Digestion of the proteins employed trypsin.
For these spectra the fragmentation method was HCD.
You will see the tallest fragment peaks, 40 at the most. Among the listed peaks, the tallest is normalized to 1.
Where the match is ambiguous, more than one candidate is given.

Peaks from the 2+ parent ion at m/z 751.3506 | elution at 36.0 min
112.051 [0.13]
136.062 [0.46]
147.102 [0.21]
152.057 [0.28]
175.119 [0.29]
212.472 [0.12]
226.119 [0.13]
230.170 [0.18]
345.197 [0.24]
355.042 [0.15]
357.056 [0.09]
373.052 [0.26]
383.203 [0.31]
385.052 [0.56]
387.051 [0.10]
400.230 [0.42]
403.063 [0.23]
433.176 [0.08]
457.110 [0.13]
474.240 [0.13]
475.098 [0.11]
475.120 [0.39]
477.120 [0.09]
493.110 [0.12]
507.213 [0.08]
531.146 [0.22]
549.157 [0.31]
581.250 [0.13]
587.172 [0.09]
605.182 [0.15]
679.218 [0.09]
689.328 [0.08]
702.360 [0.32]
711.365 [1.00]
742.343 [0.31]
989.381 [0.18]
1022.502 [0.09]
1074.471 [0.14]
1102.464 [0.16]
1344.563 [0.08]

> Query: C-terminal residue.
The residue is arginine (R).

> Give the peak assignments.
y1 +R: 175.119
y3 +PQ: 400.230
b1 +[+229.1629]-D: 345.197
b2 +E: 474.240
b4 +TN: 689.328
b6 +Y[+79.9663]G: 989.381
b7 +I: 1102.464
y3-NH3: 383.203
a7: 1074.471
prec-H3PO4 2+: 702.360
prec-H2O 2+: 742.343
whole tag: 230.170

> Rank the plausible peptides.
[+229.1629]-DETNY[+79.9663]GIPQR (99%)

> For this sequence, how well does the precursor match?
Calculated m/z 751.3479 implies an error of +3.6 ppm.

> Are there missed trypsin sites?
None present.

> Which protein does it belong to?
Small ribosomal subunit protein RACK1 (RACK1, P63244), residues 48 to 57.